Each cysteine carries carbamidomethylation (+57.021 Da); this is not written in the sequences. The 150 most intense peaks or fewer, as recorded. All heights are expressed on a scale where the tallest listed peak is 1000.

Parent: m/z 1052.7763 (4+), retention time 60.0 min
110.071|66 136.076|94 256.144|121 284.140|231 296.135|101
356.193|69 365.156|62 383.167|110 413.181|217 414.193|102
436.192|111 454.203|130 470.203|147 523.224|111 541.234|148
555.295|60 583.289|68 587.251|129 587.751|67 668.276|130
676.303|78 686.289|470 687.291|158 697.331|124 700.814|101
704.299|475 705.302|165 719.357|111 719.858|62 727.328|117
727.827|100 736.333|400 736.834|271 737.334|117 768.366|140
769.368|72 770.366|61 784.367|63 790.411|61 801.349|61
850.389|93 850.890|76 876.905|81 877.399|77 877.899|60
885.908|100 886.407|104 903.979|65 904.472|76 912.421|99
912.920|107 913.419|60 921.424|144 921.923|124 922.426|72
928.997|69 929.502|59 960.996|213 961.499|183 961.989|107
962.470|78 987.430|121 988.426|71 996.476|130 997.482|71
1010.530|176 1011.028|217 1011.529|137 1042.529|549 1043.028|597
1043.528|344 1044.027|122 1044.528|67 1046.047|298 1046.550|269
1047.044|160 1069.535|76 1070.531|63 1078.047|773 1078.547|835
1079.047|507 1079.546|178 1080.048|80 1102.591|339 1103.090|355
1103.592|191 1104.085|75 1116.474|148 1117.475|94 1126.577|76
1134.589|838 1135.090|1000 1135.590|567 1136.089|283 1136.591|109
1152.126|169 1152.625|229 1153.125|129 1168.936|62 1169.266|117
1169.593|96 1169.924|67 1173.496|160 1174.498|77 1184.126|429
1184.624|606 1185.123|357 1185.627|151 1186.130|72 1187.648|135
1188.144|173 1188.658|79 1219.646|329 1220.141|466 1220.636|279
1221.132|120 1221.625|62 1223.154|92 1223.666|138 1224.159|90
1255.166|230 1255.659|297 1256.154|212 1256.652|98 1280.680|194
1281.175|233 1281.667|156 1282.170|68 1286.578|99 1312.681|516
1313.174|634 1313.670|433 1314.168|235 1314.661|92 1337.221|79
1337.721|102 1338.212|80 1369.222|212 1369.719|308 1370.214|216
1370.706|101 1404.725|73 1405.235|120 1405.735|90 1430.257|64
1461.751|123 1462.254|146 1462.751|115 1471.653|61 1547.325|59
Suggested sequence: ASHSASYPWEGLNALDAAVLAYNNLSVFRQQM(ox)KPTWR, confident, 99%
Calculated mass: 4207.0698 Da
Mass error: +1.5 ppm
Intensity explained: 93%
Protein: Xaa-Arg dipeptidase (PM20D2, Q8IYS1)
Measured neutral mass: 4207.076 Da
Stretches of unproven order: A1-H3, N24-L25, S26-R37
Marked peaks: y_12++ (790.411) | y_14++ (903.979) | y_15++ (960.996) | y_16++ (1042.529) | y_17++ (1078.047) | y_18++ (1134.589) | y_19++ (1184.126) | y_20++ (1219.646) | y_21++ (1255.166) | y_22++ (1312.681) | y_23++ (1369.222) | y_24++ (1404.725) | y_25++ (1461.751) | y_30+++ (1168.936) | b_3 (296.135) | b_4 (383.167) | b_5 (454.203) | b_6 (541.234) | b_7 (704.299) | b_8 (801.349) | b_9 (987.430) | b_10 (1116.474) | b_11 (1173.496) | b_11++ (587.251) | b_12 (1286.578) | b_13++ (700.814) | b_14 (1471.653) | b_14++ (736.333) | b_16++ (850.389) | b_17++ (885.908) | b_18++ (921.424) | y_15-CH4SO++ (928.997) | y_16-CH4SO++ (1010.530) | y_17-CH4SO++ (1046.047) | y_17-NH3++ (1069.535) | y_18-CH4SO++ (1102.591) | y_19-CH4SO++ (1152.126) | y_20-CH4SO++ (1187.648) | y_21-CH4SO++ (1223.154) | y_22-CH4SO++ (1280.680) | y_23-CH4SO++ (1337.221) | b_4-H2O (365.156) | b_5-H2O (436.192) | b_6-H2O (523.224) | b_7-H2O (686.289) | b_14-H2O++ (727.328) | b_15-NH3++ (784.367) | b_17-H2O++ (876.905) | b_18-H2O++ (912.421) | a_7 (676.303) | internal-PW-CO (256.144) | internal-PW (284.140) | internal-GLNA (356.193) | internal-PWE (413.181) | internal-PWEG (470.203) | internal-PWEGL (583.289) | internal-PWEGLN (697.331) | Imm-H (110.071) | Imm-Y (136.076) | b_11++ 13C (587.751) | b_7-H2O 13C (687.291) | b_7 13C (705.302) | b_14-H2O++ 13C (727.827) | b_14++ 13C (736.834) | b_14++ 13C2 (737.334) | b_16++ 13C (850.890) | b_17-H2O++ 13C (877.399) | b_17-H2O++ 13C2 (877.899) | b_17++ 13C (886.407) | b_18-H2O++ 13C (912.920) | b_18-H2O++ 13C2 (913.419) | b_18++ 13C (921.923) | b_18++ 13C2 (922.426) | y_15-CH4SO++ 13C (929.502) | y_15++ 13C (961.499) | b_9 13C (988.426) | y_16-CH4SO++ 13C (1011.028) | y_16-CH4SO++ 13C2 (1011.529) | y_16++ 13C (1043.028) | y_16++ 13C2 (1043.528) | y_16++ 13C3 (1044.027) | y_17-CH4SO++ 13C (1046.550) | y_17-CH4SO++ 13C2 (1047.044) | y_17++ 13C (1078.547) | y_17++ 13C2 (1079.047) | y_17++ 13C3 (1079.546) | y_18-CH4SO++ 13C (1103.090) | y_18-CH4SO++ 13C2 (1103.592) | y_18-CH4SO++ 13C3 (1104.085) | b_10 13C (1117.475) | y_18++ 13C (1135.090) | y_18++ 13C2 (1135.590) | y_18++ 13C3 (1136.089) | y_19-CH4SO++ 13C (1152.625) | y_19-CH4SO++ 13C2 (1153.125) | y_30+++ 13C (1169.266) | y_30+++ 13C2 (1169.593) | y_30+++ 13C3 (1169.924) | b_11 13C (1174.498) | y_19++ 13C (1184.624) | y_19++ 13C2 (1185.123) | y_19++ 13C3 (1185.627) | y_20-CH4SO++ 13C (1188.144) | y_20++ 13C (1220.141) | y_20++ 13C2 (1220.636) | y_20++ 13C3 (1221.132) | y_21-CH4SO++ 13C (1223.666) | y_21-CH4SO++ 13C2 (1224.159) | y_21++ 13C (1255.659) | y_21++ 13C2 (1256.154) | y_21++ 13C3 (1256.652) | y_22-CH4SO++ 13C (1281.175) | y_22-CH4SO++ 13C2 (1281.667) | y_22-CH4SO++ 13C3 (1282.170) | y_22++ 13C (1313.174) | y_22++ 13C2 (1313.670) | y_22++ 13C3 (1314.168) | y_23-CH4SO++ 13C (1337.721) | y_23-CH4SO++ 13C2 (1338.212) | y_23++ 13C (1369.719) | y_23++ 13C2 (1370.214) | y_23++ 13C3 (1370.706) | y_24++ 13C (1405.235) | y_24++ 13C2 (1405.735) | y_25++ 13C (1462.254) | y_25++ 13C2 (1462.751)

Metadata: The biological source of the sample is Homo sapiens. Proteolysis: trypsin. Fragmented by HCD.